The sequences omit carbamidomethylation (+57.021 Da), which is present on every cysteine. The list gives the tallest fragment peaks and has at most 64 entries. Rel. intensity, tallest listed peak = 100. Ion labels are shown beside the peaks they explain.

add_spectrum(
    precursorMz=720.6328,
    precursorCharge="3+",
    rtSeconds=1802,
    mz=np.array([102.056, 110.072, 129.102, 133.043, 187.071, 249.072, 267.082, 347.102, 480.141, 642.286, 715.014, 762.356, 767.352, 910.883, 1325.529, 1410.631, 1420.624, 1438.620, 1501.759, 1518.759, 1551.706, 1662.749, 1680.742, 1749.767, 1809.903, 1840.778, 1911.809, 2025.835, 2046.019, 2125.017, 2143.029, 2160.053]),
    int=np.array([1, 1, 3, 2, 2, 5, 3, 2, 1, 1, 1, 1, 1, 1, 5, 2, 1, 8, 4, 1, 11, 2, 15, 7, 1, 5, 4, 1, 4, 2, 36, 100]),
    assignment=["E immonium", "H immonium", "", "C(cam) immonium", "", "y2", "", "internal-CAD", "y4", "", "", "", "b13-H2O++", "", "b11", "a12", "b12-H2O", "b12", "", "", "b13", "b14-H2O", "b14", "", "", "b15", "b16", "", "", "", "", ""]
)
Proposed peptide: TKVHTECCHGDLLECADD
Reliability: 90%
Mods: only the fixed ones; Calculated mass: 2158.8718 Da; Mass error: +2.2 ppm; Explained intensity: 28%; Bonds covered: 6 of 17; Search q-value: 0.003; Source protein: Albumin (ALB, P02768); Position in protein: 263-280; Taxon: Homo sapiens; Observed mass: 2158.877 Da

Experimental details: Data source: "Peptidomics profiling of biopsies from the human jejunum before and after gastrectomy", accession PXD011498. Biological source: Homo sapiens. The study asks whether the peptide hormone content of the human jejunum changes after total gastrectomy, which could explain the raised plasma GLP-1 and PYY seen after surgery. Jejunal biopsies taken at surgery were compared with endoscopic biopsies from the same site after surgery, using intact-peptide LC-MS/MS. Conditions of this sample: material: jejunum biopsy tissue; extract: peptides, guanidine HCl homogenate, acetonitrile precipitation, HLB solid phase extraction, reduced and alkylated. Note that the peptides were measured with no protease digestion. MS instrument: Q Exactive.